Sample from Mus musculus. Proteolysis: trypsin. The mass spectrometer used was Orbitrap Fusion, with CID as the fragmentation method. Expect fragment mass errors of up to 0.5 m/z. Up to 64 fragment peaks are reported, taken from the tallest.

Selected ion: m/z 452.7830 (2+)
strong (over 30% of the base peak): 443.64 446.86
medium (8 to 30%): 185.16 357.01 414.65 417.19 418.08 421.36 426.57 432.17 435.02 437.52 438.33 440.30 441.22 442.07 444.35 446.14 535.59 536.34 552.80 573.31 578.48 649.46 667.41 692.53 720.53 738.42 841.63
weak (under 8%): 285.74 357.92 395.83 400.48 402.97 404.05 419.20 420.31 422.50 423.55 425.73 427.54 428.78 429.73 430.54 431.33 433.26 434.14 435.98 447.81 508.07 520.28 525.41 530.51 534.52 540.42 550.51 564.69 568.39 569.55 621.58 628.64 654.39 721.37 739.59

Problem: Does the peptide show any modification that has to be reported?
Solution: Yes, report a heavy SILAC label on R1 and a heavy SILAC label on R8.

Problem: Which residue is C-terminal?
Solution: R = arginine.

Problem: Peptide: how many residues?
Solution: Its length is 8 residues.

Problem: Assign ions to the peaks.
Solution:
ion	m/z
y1	185.16
y5	568.39
y6	667.41
y7	738.42
b5	578.48
b6	649.46
b7	720.53
p-H2O++	443.64
b7 isotope	721.37
y7 isotope	739.59

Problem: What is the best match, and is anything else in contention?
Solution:
1) R(+10.01)AVLQAAR(+10.01), probability 99%

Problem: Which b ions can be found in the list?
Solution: b5, b6 and b7.